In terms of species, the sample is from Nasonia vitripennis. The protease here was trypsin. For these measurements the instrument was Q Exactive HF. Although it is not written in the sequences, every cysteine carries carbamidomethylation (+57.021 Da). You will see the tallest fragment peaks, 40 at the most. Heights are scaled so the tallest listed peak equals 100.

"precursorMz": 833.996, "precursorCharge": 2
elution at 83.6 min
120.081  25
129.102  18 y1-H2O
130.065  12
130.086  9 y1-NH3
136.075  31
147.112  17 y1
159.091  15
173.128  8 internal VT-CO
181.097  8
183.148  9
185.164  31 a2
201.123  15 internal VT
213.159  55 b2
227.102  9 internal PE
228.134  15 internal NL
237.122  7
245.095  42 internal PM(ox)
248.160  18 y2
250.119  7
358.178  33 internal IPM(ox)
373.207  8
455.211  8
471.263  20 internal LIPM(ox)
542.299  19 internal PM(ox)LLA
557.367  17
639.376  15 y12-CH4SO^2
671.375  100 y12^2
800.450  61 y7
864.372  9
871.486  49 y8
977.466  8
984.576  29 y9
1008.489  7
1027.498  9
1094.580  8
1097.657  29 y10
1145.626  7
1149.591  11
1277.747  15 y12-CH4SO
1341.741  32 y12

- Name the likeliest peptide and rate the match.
  VLIPM(ox)LLAPENLVTK
Confidence in the match: firm